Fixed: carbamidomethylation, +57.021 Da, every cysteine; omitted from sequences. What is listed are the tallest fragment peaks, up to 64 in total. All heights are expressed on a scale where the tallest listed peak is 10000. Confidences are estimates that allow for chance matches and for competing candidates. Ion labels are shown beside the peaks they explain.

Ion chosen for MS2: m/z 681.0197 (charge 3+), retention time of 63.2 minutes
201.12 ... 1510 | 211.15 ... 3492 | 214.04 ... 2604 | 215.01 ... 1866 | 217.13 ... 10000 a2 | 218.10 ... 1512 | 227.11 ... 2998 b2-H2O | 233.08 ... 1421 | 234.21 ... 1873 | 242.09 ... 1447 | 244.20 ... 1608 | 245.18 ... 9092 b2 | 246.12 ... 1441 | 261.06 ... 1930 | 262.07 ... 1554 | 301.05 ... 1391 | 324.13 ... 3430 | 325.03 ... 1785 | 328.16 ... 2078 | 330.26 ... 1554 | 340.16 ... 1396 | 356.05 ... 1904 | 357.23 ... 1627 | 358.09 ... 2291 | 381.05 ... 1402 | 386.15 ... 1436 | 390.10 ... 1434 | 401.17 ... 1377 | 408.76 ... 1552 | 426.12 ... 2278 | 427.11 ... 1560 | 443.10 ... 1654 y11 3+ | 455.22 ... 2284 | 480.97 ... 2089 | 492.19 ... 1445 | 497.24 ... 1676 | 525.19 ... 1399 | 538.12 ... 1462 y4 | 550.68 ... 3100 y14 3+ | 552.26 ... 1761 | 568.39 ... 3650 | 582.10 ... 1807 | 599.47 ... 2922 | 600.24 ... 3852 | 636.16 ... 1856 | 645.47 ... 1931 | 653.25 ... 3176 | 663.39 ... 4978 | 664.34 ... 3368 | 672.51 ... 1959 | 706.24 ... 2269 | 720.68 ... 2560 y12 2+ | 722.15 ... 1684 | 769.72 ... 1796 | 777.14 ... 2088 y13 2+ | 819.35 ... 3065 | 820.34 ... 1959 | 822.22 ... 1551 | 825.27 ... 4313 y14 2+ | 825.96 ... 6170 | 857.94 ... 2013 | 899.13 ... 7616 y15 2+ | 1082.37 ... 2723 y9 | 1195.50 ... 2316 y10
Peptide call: LMFPILMLTAKDEEFDK, 99%
Molecular formula: C94H149N19O27S2 | Error: +3.0 ppm | Species: Bacillus subtilis

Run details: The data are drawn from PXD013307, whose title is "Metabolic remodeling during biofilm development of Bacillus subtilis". The sample derives from Bacillus subtilis subsp. subtilis NCIB 3610 = ATCC 6051 = DSM 10. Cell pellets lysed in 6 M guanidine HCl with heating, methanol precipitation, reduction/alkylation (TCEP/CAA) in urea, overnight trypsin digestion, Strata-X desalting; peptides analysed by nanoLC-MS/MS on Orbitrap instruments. Sample details: strain: NCIB 3610; material: pellicle biofilm cells; time: 32 h. The digesting enzyme was trypsin. Peptide fragmentation: HCD. Fragment masses are of low resolution, good to about 0.5 m/z.